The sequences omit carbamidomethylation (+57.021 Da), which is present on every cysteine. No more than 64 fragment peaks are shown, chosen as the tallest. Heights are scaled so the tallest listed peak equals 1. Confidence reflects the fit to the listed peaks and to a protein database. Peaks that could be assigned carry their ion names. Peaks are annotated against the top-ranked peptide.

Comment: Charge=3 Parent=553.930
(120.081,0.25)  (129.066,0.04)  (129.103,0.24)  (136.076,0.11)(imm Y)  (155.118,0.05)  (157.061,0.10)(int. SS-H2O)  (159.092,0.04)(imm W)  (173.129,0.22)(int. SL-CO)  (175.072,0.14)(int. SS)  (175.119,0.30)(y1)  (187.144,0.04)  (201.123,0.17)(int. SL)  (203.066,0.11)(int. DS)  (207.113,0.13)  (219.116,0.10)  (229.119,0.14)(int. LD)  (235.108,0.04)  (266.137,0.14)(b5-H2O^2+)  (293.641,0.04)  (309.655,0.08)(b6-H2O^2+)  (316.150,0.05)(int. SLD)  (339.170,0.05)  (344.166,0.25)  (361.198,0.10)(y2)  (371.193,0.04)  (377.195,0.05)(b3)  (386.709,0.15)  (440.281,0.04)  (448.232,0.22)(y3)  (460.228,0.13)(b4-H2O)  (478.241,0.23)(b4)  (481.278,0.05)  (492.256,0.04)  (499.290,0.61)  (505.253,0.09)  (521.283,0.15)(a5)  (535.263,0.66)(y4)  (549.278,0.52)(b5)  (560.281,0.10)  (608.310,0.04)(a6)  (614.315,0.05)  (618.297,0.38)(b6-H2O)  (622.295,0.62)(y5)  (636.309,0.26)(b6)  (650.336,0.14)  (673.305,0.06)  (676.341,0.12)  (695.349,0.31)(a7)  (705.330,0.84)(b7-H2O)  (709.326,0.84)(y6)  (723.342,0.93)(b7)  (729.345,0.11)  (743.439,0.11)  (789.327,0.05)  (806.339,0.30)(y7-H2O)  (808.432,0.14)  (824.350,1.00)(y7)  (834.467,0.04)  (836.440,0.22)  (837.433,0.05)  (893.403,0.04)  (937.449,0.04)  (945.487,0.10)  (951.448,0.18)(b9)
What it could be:
1. RGYTASSLDSSSSWR, 99%
Elemental formula: C69H106N22O26 | Explained intensity: 72% | Bonds covered: 12 of 14 | Precursor neutral mass: 1658.768 Da

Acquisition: The sample was taken from Homo sapiens. Experimental condition: strain: COLO320. Protease used: trypsin. MS2 fragmentation method: HCD.